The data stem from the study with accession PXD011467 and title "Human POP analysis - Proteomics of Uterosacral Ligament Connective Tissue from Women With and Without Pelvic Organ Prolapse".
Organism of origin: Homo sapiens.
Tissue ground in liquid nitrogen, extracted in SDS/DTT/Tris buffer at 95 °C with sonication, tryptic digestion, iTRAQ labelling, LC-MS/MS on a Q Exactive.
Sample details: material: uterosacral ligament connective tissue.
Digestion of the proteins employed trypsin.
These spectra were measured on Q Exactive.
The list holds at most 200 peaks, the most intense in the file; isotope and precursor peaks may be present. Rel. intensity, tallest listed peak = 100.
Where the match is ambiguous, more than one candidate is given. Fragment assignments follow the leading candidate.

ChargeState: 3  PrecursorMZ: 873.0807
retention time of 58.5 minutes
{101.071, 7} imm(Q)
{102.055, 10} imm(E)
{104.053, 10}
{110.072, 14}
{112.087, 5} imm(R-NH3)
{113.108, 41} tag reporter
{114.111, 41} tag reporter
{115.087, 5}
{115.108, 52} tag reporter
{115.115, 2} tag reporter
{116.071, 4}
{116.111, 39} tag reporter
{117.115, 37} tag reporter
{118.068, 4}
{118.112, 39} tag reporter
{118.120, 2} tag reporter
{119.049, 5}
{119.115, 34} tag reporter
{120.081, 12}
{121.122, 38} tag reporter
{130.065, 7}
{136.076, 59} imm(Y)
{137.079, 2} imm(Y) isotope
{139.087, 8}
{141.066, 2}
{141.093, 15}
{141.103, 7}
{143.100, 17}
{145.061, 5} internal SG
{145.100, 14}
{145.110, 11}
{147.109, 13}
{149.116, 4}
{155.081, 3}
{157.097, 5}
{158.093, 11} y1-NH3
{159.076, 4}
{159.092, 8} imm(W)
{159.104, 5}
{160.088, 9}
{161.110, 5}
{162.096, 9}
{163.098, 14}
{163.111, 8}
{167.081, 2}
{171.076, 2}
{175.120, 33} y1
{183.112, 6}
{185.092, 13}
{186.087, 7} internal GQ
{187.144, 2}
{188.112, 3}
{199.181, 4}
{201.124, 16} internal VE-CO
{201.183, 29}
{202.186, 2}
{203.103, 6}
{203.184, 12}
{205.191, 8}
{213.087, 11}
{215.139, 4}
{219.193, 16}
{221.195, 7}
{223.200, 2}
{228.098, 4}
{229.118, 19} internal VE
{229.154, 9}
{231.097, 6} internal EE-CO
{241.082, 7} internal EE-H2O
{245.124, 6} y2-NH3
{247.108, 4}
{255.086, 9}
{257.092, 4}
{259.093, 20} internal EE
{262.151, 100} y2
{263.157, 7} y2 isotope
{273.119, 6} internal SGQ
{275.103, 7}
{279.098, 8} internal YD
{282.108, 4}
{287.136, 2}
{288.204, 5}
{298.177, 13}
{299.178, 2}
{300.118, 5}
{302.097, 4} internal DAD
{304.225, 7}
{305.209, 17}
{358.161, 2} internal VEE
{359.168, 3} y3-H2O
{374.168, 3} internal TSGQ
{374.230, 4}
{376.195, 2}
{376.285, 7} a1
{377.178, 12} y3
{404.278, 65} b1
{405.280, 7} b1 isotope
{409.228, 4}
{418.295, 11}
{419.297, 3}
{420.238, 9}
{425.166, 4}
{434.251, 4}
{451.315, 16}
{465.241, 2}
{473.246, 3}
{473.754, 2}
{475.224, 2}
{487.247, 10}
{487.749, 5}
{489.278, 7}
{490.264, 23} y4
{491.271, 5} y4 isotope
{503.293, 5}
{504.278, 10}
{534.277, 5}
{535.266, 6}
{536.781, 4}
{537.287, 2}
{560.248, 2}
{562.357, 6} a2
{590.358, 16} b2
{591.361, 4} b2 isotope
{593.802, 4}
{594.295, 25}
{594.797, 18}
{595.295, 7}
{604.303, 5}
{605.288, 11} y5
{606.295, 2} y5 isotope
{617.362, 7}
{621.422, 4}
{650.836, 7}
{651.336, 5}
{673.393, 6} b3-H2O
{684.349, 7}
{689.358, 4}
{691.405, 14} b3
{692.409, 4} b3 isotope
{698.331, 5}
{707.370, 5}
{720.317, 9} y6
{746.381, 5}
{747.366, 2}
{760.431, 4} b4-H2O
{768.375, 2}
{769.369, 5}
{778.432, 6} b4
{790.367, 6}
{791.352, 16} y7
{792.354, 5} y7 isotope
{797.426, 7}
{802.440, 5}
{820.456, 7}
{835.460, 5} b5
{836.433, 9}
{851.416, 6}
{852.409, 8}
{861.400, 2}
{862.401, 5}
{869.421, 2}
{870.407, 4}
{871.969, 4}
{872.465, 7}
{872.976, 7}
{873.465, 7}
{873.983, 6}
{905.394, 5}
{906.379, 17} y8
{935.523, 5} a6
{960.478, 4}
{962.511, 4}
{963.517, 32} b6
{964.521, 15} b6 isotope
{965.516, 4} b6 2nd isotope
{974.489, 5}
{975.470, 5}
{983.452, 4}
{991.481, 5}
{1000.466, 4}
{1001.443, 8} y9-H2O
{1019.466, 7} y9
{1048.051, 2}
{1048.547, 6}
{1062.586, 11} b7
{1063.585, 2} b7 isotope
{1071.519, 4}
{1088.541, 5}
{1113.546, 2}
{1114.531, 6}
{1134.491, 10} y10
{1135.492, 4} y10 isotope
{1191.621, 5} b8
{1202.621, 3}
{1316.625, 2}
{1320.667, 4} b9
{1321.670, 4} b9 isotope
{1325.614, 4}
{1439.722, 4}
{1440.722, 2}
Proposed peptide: [iTRAQ8plex]-VWTSGQVEEYDLDADDIN[Deamidated]SR (99%)
Molecular formula: C105[13C]7H169N28[15N]O43
Calculated monoisotopic mass: 2616.2134 Da
Precursor mass error: +2.6 ppm
Bond coverage: 19 of 19
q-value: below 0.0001
From protein: Aquaporin-1 (AQP1, P29972)
Protein's organism: Homo sapiens
Measured neutral mass: 2616.220 Da